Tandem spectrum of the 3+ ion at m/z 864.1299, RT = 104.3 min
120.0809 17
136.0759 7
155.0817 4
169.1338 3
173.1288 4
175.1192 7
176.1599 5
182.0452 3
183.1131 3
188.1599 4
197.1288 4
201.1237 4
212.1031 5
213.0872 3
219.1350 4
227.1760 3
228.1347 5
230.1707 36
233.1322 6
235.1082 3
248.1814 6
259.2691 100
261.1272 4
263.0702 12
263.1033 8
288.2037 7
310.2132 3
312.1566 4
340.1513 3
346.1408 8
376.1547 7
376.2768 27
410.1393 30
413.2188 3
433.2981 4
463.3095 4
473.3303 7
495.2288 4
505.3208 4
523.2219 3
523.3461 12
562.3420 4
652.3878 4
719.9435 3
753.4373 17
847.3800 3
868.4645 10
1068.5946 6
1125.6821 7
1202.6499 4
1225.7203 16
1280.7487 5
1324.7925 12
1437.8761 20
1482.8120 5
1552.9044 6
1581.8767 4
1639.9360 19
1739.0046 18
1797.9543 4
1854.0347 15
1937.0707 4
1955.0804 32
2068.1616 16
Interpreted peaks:
mz,ion
376.2768,y1
523.3461,y2
652.3878,y3
753.4373,y4
868.4645,y5
1225.7203,y6
1324.7925,y7
1437.8761,y8
1552.9044,y9
1639.9360,y10
1739.0046,y11
1854.0347,y12
1955.0804,y13
2068.1616,y14
263.1033,b2
410.1393,b3
523.2219,b4
1937.0707,y13-H2O
346.1408,b3-CH4SO
235.1082,a2
495.2288,a4
227.1760,LL internal
233.1322,M[Oxidation]L-CO internal
261.1272,M[Oxidation]L internal
263.0702,DM[Oxidation] internal
376.1547,DM[Oxidation]L internal
120.0809,immonium F
230.1707,intact tag
Best hit: FDM[Oxidation]LLTDVSDIVK[TMT6plex]DTEFK[TMT6plex], probability 99%
Modifications: oxidation on M3, a TMT 6/10/11-plex tag on K13 and a TMT 6/10/11-plex tag on K18 | Formula: C111[13C]8H190N22[15N]2O37S | Monoisotopic mass: 2589.3654 Da | Error: +1.0 ppm | Matched intensity: 59% | Protein: Aspartate--tRNA(Asp/Asn) ligase (aspS, O32038) | Location: 295-312 | Species: Bacillus subtilis | Measured neutral mass: 2589.368 Da

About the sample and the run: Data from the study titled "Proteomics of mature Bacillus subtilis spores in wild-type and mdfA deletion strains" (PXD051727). Origin (species): Bacillus subtilis PY79. Experimental condition: strain: PY79; material: mature spores; extract: high pH reversed-phase peptide fraction; fraction: 3. The proteins underwent trypsin digestion. Measurements were performed with Orbitrap Fusion as the instrument.